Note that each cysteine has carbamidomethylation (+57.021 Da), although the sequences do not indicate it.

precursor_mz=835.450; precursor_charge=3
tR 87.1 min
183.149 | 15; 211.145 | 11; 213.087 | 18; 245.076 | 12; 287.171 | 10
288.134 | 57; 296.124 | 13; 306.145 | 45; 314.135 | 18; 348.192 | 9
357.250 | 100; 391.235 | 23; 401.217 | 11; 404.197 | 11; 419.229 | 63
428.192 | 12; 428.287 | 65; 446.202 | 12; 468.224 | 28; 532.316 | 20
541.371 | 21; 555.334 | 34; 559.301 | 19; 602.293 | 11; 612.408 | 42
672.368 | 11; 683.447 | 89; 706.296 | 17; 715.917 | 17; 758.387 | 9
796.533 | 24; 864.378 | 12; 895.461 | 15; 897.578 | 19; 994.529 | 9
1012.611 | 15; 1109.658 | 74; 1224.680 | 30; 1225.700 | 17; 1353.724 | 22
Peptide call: ASFLISAFGSGLEDPDTIAALAPLK (confidence 99%)
Modifications: none
Cleavages seen: 14 of 24
Protein: Dihydropyrimidine dehydrogenase [NADP(+)] (PSYICH_LOCUS12909, A0A9P0D0K9)
Location: 431-455
Species: Psylliodes chrysocephalus
Stretches of unproven order: A1-F3, S6-L12, P23-K25
Annotation:
int. PL-CO 183.149
int. PL 211.145
int. DP 213.087
int. ED 245.076
b3-H2O 288.134
int. PDT-H2O 296.124
b3 306.145
int. PDT 314.135
int. SFL 348.192
y3 357.250
a4 391.235
b4-H2O 401.217
b4 419.229
y4 428.287
b5 532.316
y5 541.371
y11^2+ 555.334
y6 612.408
b7-H2O 672.368
y7 683.447
y8 796.533
y9 897.578
y10 1012.611
y11 1109.658
y12 1224.680
y13 1353.724

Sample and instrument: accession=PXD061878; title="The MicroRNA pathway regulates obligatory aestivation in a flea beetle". The sample was prepared from Psylliodes chrysocephalus. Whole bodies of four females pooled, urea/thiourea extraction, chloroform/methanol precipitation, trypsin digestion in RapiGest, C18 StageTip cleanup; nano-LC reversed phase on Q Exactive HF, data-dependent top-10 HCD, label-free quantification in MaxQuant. Conditions of this sample: material: whole body, adult females (pool of 4). Protein digestion was performed with trypsin. Tandem mass spectra were obtained by HCD.